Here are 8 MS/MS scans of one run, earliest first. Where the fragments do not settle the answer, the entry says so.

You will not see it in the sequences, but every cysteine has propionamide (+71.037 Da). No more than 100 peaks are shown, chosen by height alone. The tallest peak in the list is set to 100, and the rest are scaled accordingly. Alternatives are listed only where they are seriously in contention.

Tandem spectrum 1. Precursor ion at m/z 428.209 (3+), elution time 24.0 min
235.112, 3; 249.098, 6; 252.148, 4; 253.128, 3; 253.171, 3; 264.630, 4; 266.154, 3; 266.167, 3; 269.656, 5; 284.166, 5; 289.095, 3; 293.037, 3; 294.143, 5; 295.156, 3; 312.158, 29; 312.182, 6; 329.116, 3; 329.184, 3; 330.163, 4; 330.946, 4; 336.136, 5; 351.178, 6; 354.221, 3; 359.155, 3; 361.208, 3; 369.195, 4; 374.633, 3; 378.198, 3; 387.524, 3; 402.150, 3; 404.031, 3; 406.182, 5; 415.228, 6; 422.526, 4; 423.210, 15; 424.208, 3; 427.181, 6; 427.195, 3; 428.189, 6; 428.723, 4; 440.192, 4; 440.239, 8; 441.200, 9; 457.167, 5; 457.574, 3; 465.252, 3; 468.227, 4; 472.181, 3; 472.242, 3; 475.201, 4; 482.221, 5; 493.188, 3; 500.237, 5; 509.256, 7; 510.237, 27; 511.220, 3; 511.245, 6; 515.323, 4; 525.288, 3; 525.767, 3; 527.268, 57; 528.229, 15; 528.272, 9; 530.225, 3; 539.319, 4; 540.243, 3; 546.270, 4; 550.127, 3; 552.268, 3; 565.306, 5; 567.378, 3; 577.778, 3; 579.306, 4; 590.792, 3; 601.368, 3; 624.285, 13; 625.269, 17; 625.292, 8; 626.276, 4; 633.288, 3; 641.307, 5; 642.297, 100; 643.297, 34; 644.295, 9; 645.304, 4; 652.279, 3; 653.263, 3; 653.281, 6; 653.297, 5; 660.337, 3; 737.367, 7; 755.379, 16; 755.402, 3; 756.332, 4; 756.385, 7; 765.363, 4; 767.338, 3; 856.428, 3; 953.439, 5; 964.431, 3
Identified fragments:
  312.182 y(2)
  440.239 y(3)
  527.268 y(4)
  642.297 y(5)
  755.379 y(6)
  378.198 y(6)^2
  856.428 y(7)
  953.439 y(8)
  330.163 b(3)
  528.229 b(5)
  641.307 b(6)
  756.332 b(7)
  295.156 y(2)-NH3
  423.210 y(3)-NH3
  509.256 y(4)-H2O
  510.237 y(4)-NH3
  624.285 y(5)-H2O
  625.269 y(5)-NH3
  737.367 y(6)-H2O
  369.195 y(6)-H2O^2
  468.227 y(8)-H2O^2
  312.158 b(3)-H2O
  500.237 a(5)
  422.526 prec-NH3^3
  427.181 D(-18.01)TID internal
  441.200 ELD(-18.01)T internal
  511.245 y(4)-NH3+i
  528.272 y(4)+i
  625.292 y(5)-H2O+i
  626.276 y(5)-NH3+i
  643.297 y(5)+i
  644.295 y(5)+2i
  645.304 y(5)+3i
  756.385 y(6)+i
Match: SELD(-18.01)TIDSQHR (45%); else S(-18.01)ELDTIDSQHR (20%); else SE(-18.01)LDTIDSQHR (15%); else SELDT(-18.01)IDSQHR (10%)

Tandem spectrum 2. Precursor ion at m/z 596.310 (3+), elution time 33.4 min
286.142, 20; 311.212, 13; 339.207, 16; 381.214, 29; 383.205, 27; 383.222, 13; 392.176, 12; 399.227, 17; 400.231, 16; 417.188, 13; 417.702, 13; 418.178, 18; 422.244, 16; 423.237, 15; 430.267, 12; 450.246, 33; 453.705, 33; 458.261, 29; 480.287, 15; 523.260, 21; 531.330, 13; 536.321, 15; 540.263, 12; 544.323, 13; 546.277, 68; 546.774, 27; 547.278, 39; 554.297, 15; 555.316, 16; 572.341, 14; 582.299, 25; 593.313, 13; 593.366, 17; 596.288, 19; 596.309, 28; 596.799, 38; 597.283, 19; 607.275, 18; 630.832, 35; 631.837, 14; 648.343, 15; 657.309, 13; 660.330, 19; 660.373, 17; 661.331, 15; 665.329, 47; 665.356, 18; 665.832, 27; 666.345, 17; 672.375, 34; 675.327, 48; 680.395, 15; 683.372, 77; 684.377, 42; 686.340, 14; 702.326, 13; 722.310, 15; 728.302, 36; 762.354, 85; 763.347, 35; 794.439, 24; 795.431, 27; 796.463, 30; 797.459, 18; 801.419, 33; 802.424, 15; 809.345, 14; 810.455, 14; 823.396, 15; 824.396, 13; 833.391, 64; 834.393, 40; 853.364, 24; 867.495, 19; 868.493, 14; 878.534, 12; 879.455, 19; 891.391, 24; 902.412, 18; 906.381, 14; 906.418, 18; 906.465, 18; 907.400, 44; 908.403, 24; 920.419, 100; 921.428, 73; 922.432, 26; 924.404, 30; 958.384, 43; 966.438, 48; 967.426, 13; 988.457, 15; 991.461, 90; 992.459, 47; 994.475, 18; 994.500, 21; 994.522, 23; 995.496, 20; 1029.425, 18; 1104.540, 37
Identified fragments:
  383.222 y(3)
  546.277 y(4)
  675.327 y(5)
  762.354 y(6)
  833.391 y(7)
  920.419 y(8)
  991.461 y(9)
  1104.540 y(10)
  665.329 y(12)^2
  458.261 b(4)
  555.316 b(5)
  683.372 b(6)
  796.463 b(7)
  867.495 b(8)
  657.309 y(5)-H2O
  902.412 y(8)-H2O
  311.212 b(3)-H2O
  665.356 b(6)-H2O
  666.345 b(6)-NH3
  430.267 a(4)
  596.309 prec^3
  547.278 y(4)+i
  665.832 y(12)^2+i
  684.377 b(6)+i
  834.393 y(7)+i
  868.493 b(8)+i
  921.428 y(8)+i
  922.432 y(8)+2i
  992.459 y(9)+i
Match: SKLEPQIASASEYAHR (99%)

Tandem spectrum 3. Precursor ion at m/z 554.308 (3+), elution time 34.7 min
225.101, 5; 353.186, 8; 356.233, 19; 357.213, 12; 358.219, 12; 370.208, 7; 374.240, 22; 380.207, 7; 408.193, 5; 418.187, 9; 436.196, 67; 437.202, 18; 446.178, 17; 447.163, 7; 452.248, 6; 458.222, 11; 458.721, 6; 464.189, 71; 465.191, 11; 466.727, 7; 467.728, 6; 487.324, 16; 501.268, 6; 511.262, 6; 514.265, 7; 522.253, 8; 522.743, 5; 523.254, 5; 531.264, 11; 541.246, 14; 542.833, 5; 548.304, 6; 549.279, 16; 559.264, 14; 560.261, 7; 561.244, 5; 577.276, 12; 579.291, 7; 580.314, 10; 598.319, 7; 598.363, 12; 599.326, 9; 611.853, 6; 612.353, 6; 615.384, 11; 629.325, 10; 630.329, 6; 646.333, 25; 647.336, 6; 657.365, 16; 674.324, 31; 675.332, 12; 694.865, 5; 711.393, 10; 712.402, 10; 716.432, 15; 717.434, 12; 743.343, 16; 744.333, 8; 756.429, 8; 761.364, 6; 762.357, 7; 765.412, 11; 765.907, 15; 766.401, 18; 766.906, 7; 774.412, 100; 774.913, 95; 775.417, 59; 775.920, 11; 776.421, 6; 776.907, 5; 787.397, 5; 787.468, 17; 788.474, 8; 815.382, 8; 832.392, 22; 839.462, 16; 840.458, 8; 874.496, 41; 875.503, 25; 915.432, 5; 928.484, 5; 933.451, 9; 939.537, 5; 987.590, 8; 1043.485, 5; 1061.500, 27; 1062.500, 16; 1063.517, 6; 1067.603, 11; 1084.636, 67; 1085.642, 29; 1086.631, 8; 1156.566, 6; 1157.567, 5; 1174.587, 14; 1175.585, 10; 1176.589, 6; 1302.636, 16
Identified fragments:
  374.240 y(3)
  487.324 y(4)
  615.384 y(5)
  716.432 y(6)
  787.468 y(7)
  874.496 y(8)
  987.590 y(9)
  1084.636 y(10)
  774.412 y(14)^2
  353.186 b(3)
  577.276 b(5)
  674.324 b(6)
  1174.587 b(11)
  356.233 y(3)-H2O
  357.213 y(3)-NH3
  598.363 y(5)-NH3
  1067.603 y(10)-NH3
  765.412 y(14)-H2O^2
  765.907 y(14)-NH3^2
  559.264 b(5)-H2O
  1156.566 b(11)-H2O
  579.291 b(11)-NH3^2
  549.279 a(5)
  646.333 a(6)
  548.304 prec-H2O^3
  370.208 QIQ internal
  464.189 QQ(-17.03)SH internal
  598.319 PLSATQ internal
  465.191 QQ(-17.03)SH internal+i
  647.336 a(6)+i
  675.332 b(6)+i
  717.434 y(6)+i
  766.401 y(14)-NH3^2+i
  766.906 y(14)-NH3^2+2i
  774.913 y(14)^2+i
  775.417 y(14)^2+2i
  775.920 y(14)^2+3i
  788.474 y(7)+i
  875.503 y(8)+i
  1085.642 y(10)+i
  1157.567 b(11)-H2O+i
  1175.585 b(11)+i
  1176.589 b(11)+2i
Match: LQQ(-17.03)SHPLSATQIQVK (35%); else LQ(-17.03)QSHPLSATQIQVK (35%)

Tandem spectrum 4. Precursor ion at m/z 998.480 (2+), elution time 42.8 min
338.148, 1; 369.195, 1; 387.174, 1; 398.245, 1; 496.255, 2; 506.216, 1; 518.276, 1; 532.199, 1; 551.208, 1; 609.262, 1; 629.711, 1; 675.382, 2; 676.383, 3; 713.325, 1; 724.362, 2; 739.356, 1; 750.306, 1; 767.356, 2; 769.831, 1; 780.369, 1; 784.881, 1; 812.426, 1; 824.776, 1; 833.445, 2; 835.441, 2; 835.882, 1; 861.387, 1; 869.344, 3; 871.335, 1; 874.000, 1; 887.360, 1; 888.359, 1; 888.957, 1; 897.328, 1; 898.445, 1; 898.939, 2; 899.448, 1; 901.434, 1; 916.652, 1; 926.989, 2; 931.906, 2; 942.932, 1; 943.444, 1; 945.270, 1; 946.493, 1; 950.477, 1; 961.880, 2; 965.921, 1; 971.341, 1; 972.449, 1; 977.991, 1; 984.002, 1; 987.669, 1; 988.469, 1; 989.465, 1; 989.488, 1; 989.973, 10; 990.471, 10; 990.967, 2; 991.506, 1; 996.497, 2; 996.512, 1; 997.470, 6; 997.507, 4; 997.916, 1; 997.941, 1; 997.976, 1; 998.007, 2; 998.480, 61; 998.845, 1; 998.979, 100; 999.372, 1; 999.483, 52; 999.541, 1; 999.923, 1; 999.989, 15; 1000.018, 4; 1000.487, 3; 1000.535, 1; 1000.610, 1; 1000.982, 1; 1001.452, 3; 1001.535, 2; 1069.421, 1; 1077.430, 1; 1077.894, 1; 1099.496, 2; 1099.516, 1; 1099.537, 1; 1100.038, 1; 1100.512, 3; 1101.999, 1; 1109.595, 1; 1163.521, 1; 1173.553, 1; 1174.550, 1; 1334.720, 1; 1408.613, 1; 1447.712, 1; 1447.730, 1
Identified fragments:
  675.382 y(6)
  833.445 y(8)
  996.512 y(9)
  1109.595 y(10)
  1447.730 y(13)
  724.362 y(13)^2
  898.445 y(16)^2
  750.306 b(7)
  887.360 b(8)
  1163.521 b(10)
  1408.613 b(13)
  532.199 b(5)-NH3
  869.344 b(8)-H2O
  989.465 prec-H2O^2
  989.973 prec-NH3^2
  998.480 prec^2
  888.359 b(8)+i
  898.939 y(16)^2+i
  899.448 y(16)^2+2i
  990.471 prec-NH3^2+i
  990.967 prec-NH3^2+2i
  998.979 prec^2+i
  999.483 prec^2+2i
  999.989 prec^2+3i
Match: EAGQYNSHLYGTSVQSVR (85%)

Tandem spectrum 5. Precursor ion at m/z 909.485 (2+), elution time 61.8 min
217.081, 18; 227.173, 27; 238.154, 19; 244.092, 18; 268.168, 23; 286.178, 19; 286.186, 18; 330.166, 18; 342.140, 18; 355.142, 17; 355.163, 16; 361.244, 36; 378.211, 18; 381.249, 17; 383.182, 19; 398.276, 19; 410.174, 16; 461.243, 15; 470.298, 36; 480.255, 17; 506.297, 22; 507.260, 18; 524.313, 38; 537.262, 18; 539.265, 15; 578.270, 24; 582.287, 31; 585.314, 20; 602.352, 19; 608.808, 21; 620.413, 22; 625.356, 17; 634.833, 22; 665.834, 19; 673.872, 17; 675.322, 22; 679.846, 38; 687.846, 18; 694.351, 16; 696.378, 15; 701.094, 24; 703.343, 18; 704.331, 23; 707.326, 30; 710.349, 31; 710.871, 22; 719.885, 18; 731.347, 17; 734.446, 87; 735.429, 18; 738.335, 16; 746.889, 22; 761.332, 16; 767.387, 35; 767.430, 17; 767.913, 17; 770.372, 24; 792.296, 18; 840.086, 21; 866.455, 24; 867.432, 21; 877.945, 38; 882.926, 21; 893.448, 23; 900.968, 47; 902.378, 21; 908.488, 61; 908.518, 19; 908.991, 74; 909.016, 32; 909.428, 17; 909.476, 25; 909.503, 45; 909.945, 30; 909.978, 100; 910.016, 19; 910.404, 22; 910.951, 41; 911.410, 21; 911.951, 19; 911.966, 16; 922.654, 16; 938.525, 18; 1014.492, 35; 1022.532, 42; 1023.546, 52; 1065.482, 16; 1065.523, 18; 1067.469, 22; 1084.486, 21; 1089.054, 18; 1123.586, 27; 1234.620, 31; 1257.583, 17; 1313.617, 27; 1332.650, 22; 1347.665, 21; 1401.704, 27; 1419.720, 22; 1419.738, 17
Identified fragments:
  361.244 y(3)
  524.313 y(4)
  734.446 y(6)
  1022.532 y(8)
  1123.586 y(9)
  1234.620 y(10)
  1419.720 y(12)
  710.349 y(12)^2
  286.178 b(3)
  470.298 b(5)
  506.297 y(4)-H2O
  608.808 y(10)-H2O^2
  665.834 y(11)-H2O^2
  1401.704 y(12)-H2O
  268.168 b(3)-H2O
  381.249 b(4)-H2O
  893.448 b(9)-NH3
  1067.469 b(10)-NH3
  900.968 prec-NH3^2
  909.476 prec^2
Match: AITIANQ(-17.03)TNCPLYITK (50%); else AITIAN(-17.03)QTNCPLYITK (20%)

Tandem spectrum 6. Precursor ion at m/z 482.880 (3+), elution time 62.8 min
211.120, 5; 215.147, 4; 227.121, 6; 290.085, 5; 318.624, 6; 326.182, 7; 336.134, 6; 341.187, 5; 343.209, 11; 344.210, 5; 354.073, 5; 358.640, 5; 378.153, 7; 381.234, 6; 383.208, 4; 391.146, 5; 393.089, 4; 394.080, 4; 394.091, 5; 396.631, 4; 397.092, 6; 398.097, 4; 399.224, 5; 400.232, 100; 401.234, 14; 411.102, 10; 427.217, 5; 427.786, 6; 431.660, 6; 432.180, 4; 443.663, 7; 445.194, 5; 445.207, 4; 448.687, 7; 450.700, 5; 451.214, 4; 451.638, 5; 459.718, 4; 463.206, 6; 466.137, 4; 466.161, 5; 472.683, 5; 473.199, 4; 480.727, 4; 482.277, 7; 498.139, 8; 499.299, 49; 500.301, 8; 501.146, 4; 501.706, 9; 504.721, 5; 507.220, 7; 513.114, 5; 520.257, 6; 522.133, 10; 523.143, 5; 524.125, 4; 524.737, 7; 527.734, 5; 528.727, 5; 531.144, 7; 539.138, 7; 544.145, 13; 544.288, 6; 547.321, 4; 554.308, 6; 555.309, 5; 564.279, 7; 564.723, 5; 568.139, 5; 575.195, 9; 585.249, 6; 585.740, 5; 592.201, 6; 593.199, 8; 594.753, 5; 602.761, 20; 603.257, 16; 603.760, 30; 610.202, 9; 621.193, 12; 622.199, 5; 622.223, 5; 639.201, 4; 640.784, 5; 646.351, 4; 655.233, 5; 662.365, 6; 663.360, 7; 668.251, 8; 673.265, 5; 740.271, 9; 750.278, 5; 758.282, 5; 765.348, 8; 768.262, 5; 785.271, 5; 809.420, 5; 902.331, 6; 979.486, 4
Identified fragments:
  343.209 y(3)
  400.232 y(4)
  499.299 y(5)
  662.365 y(6)
  809.420 y(7)
  602.761 y(11)^2
  539.138 b(5)
  785.271 b(7)
  326.182 y(3)-NH3
  383.208 y(4)-NH3
  344.210 y(3)+i
  401.234 y(4)+i
  500.301 y(5)+i
  603.257 y(11)^2+i
Match: ELGGEVFYVGPAR + an iron(III) ion in place of three protons (+52.911 Da) (site open) (90%)

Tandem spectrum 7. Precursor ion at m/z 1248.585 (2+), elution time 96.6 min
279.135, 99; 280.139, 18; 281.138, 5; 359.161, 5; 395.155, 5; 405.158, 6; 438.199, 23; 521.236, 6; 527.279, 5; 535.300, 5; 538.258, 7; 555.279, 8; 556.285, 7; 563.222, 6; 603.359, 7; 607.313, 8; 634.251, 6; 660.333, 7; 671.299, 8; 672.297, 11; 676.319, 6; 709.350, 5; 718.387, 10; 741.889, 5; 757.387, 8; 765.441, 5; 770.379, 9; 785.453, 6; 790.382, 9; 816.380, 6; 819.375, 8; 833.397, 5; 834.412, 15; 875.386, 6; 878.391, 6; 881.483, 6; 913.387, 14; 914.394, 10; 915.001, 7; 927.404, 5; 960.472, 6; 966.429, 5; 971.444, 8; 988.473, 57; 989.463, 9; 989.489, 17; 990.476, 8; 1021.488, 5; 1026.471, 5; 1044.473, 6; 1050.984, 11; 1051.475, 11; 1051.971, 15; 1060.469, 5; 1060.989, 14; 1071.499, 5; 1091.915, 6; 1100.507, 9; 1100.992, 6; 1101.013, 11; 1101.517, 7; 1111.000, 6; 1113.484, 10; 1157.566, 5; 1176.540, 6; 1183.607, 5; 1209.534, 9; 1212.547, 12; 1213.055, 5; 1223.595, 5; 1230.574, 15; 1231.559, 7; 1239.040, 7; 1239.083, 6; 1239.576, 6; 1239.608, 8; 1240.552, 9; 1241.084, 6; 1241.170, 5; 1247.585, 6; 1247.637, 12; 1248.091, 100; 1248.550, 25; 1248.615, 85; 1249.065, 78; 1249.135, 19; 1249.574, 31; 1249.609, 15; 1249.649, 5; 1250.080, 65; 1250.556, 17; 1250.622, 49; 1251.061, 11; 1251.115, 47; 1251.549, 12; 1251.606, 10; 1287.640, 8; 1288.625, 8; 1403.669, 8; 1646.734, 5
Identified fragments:
  279.135 y(2)
  607.313 y(5)
  833.397 y(7)
  1209.534 y(11)
  671.299 b(6)
  875.386 b(8)
  988.473 b(9)
  1287.640 b(11)
  816.380 y(7)-NH3
  989.463 y(9)-H2O
  971.444 b(9)-NH3
  1646.734 b(15)-NH3
  960.472 a(9)
  555.279 PEQTV internal
  280.139 y(2)+i
Match: VQADEQFGIWLDSSSPEQTVPY (90%)

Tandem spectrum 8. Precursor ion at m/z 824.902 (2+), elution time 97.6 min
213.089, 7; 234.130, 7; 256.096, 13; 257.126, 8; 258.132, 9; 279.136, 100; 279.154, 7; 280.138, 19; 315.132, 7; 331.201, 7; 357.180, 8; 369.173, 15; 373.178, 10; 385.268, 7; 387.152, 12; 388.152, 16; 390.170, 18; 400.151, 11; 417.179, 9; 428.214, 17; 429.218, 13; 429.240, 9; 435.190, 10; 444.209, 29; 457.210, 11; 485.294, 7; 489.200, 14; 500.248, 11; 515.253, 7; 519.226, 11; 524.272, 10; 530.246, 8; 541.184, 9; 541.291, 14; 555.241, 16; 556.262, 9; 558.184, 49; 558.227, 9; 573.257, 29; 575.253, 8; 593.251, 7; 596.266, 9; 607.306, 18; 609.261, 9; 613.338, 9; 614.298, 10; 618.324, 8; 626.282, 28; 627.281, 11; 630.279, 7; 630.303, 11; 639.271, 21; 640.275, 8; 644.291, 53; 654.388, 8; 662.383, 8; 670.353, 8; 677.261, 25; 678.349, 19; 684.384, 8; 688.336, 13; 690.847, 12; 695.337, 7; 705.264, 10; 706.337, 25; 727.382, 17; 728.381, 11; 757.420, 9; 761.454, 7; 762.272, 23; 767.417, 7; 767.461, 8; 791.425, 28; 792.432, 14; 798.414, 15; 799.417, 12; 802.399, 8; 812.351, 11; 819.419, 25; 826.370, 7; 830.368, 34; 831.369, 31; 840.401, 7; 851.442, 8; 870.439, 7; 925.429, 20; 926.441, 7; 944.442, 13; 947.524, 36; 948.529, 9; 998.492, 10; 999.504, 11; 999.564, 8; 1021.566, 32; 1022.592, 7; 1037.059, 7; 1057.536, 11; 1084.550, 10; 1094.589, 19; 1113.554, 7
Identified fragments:
  279.136 y(2)
  593.251 y(5)
  706.337 y(6)
  819.419 y(7)
  373.178 b(4)
  444.209 b(5)
  573.257 b(6)
  644.291 b(7)
  830.368 b(8)
  1113.554 b(11)
  390.170 y(3)-H2O
  575.253 y(5)-H2O
  688.336 y(6)-H2O
  802.399 y(7)-NH3
  256.096 b(3)-H2O
  555.241 b(6)-H2O
  626.282 b(7)-H2O
  812.351 b(8)-H2O
  925.429 b(9)-H2O
  315.132 GQE internal
  428.214 LGQE internal
  500.248 EAWL internal
  280.138 y(2)+i
  627.281 b(7)-H2O+i
  831.369 b(8)+i
Match: DASVAEAWLLGQEPY (99%)

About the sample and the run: The sample analysed here came from Homo sapiens. Sample conditions: material: cerebral cortex; clinical group: Alzheimer disease; extract: sarkosyl-insoluble fraction. Digest: trypsin. The spectra were recorded on timsTOF Pro.